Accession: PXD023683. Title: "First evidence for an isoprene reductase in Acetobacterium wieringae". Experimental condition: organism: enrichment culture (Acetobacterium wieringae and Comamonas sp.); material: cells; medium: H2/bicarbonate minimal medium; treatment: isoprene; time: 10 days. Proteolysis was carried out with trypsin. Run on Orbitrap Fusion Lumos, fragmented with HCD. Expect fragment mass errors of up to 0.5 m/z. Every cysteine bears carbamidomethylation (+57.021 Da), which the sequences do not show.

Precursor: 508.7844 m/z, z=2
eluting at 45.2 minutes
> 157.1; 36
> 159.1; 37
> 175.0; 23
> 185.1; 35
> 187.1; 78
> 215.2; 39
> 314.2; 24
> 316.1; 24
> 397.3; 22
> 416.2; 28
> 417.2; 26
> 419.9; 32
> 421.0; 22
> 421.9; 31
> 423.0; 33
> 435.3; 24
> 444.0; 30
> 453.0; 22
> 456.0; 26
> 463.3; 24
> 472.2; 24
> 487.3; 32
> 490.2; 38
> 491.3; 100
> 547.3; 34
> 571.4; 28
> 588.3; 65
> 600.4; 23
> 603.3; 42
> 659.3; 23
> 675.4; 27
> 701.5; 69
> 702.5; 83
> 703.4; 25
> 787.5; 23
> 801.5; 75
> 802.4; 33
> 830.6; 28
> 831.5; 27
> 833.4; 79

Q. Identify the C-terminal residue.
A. Lysine, K.

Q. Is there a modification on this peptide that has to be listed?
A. No modification to report.

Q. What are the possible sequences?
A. DAETLAGIVK
Estimated confidence: 0.99

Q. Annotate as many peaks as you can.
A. 159.1 a2; 187.1 b2; 316.1 b3; 416.2 y4 or y8++; 417.2 b4; 487.3 y5; 600.4 y6; 701.5 y7; 830.6 y8